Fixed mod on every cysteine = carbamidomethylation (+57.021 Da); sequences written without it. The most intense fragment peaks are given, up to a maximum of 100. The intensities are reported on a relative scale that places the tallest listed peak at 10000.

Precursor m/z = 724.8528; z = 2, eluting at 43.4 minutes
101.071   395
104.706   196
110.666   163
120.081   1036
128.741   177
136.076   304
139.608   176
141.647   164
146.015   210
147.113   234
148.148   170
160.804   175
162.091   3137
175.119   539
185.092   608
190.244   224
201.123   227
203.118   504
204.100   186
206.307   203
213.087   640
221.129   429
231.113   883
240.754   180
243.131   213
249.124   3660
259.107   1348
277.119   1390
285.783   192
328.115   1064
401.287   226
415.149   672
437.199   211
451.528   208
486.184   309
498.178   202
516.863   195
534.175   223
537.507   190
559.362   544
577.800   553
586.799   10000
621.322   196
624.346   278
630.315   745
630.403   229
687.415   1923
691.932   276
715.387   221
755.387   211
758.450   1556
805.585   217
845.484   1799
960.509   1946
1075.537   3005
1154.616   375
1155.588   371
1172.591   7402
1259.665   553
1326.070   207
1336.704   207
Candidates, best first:
1. [Acetyl]-FSPDDSAGASALLR | 0.99
Precursor error: -2.3 ppm
Matched intensity: 81%
Bonds covered: 10 of 13
Protein's organism: Homo sapiens
Neutral mass: 1447.691 Da
Assignments: imm(F) = 120.081 | a_1 = 162.091 | y_1 = 175.119 | int. SP = 185.092 | int. PD = 213.087 | a_2 = 249.124 | b_2-H2O = 259.107 | b_2 = 277.119 | int. PDD = 328.115 | y_3 = 401.287 | int. SPDD = 415.149 | int. PDDSA = 486.184 | y_5 = 559.362 | y_12-H2O 2+ = 577.800 | y_12 2+ = 586.799 | y_13 2+ = 630.315 | y_7 = 687.415 | y_8 = 758.450 | y_9 = 845.484 | y_10 = 960.509 | y_11 = 1075.537 | y_12 = 1172.591

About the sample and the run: Sample from Homo sapiens. Digestion protease: trypsin. The spectra were recorded with HCD fragmentation.